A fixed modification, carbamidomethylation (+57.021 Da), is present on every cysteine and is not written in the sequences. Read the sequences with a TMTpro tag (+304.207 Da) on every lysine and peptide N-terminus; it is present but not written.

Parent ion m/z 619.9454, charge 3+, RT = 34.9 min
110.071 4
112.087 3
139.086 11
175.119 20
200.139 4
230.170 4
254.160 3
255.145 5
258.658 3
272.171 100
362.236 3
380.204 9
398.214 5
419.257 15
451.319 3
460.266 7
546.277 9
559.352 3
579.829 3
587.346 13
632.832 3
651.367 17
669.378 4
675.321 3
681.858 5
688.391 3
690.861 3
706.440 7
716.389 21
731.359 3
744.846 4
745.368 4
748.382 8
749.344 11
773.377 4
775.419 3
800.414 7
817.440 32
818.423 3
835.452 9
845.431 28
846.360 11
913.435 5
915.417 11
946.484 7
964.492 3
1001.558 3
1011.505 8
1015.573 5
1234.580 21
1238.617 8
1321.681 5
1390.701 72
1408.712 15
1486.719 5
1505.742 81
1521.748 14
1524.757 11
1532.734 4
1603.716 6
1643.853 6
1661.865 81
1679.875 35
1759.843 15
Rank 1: GGPAEEPS(ph)PRGS(ph)PR
Chance of being right: 99%
Modifications: phosphorylation on S8 and phosphorylation on S12 | Calculated mass: 1856.8144 Da | Error: -0.0 ppm | Backbone bonds with an ion: 8 of 13 | Observed mass: 1856.814 Da | Stretches of unproven order: P3-A4, P7-S8, P9-S12
Labelled peaks:
* 112.087 = imm. R-NH3
* 175.119 = y1+
* 254.160 = y2-H2O+
* 255.145 = y2-NH3+
* 272.171 = y2+
* 362.236 = b1+
* 398.214 = y4-H3PO4+
* 419.257 = b2+
* 559.352 = a4+
* 587.346 = b4+
* 632.832 = b10-H3PO4++
* 651.367 = y6-H3PO4+
* 688.391 = a5+
* 716.389 = b5+
* 744.846 = b12-H3PO4++
* 749.344 = y6+
* 817.440 = a6+
* 845.431 = b6+
* 915.417 = y8-H3PO4+
* 1011.505 = b8-H3PO4+
* 1321.681 = b11-H3PO4+

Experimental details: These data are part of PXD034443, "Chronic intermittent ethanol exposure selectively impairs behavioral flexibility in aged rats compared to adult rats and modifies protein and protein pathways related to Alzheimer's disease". Sample: Rattus norvegicus. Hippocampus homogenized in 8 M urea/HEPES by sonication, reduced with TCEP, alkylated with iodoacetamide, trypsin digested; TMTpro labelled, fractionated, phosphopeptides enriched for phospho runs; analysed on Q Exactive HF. Conditions of this sample: material: hippocampus; time: young adult (8 weeks old at start); extract: phosphopeptide enrichment; tmt mix: ethanol gavage and water gavage rats; fraction: 3. Proteolysis was carried out with trypsin. Measurements were performed with Q Exactive HF as the instrument.